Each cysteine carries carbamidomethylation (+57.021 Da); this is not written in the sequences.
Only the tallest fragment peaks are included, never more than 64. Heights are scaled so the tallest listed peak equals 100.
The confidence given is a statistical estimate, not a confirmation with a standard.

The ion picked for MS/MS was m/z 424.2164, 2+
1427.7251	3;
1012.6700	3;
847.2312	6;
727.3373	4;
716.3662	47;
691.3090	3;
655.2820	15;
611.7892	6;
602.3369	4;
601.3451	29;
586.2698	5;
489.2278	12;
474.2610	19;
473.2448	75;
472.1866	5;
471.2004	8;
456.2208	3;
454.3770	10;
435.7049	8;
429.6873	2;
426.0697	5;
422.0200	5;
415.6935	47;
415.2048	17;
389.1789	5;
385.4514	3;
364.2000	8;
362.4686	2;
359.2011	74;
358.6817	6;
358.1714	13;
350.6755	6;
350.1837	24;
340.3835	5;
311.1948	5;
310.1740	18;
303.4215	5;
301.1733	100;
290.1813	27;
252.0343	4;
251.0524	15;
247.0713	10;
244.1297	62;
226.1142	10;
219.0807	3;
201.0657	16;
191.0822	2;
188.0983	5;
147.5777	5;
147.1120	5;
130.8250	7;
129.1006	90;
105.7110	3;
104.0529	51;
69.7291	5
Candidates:
#1 MSRNPSR, probability 95%
Molecular formula: C32H58N14O11S
Calculated mass: 846.4130 Da
Error: +6.2 ppm
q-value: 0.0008
Observed mass: 846.418 Da
Stretches of unproven order: S6-R7
Peak annotations: 473.2448 is y4 | 359.2011 is y3 | 104.0529 is M immonium | 716.3662 is y6 | 415.6935 is prec-NH3(2+) | 350.1837 is y6-NH3(2+) | 415.2048 is prec-H2O(2+) | 201.0657 is b2-H2O | 655.2820 is b6-H2O | 489.2278 is b4 | 472.1866 is b4-NH3 | 586.2698 is b5 | 219.0807 is b2 | 456.2208 is y4-NH3 | 191.0822 is a2

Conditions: Digestion enzyme: trypsin. Ions fragmented via CID.